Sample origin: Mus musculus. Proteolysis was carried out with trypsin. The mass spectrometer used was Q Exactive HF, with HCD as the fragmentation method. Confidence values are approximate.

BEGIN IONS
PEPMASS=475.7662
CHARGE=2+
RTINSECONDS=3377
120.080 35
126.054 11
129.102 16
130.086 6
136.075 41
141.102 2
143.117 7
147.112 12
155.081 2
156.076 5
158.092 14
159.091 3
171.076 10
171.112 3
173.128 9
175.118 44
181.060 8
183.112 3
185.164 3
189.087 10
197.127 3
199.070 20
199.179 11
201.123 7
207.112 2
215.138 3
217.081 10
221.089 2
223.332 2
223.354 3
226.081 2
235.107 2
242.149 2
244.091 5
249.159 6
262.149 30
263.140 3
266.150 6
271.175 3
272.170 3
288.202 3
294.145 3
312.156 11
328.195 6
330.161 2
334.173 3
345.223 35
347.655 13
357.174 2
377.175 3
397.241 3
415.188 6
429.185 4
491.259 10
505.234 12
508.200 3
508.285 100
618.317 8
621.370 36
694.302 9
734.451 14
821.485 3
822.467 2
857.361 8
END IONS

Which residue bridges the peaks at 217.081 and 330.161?
The gap equals 113.080 and corresponds to leucine or isoleucine (L/I), which has a residue mass of 113.084.

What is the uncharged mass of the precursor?
Neutral mass: 949.518 Da; formula: (m/z − 1.00728) × 2.

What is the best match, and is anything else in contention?
* ESLIYGLR | almost certain, 99%

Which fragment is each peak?
175.118 (y1); 288.202 (y2); 345.223 (y3); 508.285 (y4); 621.370 (y5); 734.451 (y6); 821.485 (y7); 217.081 (b2); 330.161 (b3); 158.092 (y1-NH3); 271.175 (y2-NH3); 328.195 (y3-NH3); 491.259 (y4-NH3); 199.070 (b2-H2O); 312.156 (b3-H2O); 189.087 (a2); 143.117 (internal-GL-CO); 171.112 (internal-GL); 173.128 (internal-SL-CO); 183.112 (internal-SL-H2O); 201.123 (internal-SL); 221.089 (internal-YG); 334.173 (internal-IYG); 136.075 (Imm-Y)

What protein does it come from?
Leucine-rich repeat and coiled-coil domain-containing protein 1 (Lrrcc1, Q69ZB0), residues 750 to 757.